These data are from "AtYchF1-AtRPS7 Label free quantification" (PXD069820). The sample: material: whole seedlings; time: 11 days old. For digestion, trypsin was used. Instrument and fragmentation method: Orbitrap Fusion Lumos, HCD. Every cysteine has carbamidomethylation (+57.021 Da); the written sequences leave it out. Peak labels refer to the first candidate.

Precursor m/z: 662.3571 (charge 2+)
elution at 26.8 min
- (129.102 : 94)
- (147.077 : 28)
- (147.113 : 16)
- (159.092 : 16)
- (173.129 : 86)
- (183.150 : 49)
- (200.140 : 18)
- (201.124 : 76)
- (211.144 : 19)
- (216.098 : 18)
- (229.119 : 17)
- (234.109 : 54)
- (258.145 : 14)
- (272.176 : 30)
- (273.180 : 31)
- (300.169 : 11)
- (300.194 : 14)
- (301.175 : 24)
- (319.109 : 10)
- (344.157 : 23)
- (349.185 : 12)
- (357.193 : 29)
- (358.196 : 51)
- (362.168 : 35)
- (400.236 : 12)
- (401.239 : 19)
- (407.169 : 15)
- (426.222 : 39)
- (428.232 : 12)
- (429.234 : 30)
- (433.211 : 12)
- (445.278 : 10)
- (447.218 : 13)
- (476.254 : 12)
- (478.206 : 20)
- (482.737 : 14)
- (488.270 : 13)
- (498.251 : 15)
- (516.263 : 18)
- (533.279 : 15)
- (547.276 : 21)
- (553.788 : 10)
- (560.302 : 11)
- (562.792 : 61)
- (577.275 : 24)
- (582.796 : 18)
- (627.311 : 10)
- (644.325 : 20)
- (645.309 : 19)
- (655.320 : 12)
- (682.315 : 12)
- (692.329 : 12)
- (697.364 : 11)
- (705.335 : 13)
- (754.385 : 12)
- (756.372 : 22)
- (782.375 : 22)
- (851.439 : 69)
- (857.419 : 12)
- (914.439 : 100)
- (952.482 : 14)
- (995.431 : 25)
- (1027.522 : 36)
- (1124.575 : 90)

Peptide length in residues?
12 residues long.

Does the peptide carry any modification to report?
No.

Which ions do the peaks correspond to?
655.320 y5, 756.372 y6 +T, 857.419 y7 +T, 914.439 y8 +G, 1027.522 y9 +L, 1124.575 y10 +P, 562.792 y10^2, 200.140 b2 +AK, 428.232 b9^2, 553.788 y10-H2O^2

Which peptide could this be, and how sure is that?
AKPLGTTGEFFR
How sure: almost certain, 99%
Probable co-eluting peptide: SLVAYHEVGHAVCGTLTPGHDAVQK, 4+, precursor 662.33. Ions: 147.113 y1, 201.124 b2, 300.194 b3, 445.278 y4, 560.302 y5, 697.364 y6, 754.385 y7, 851.439 y8, 952.482 y9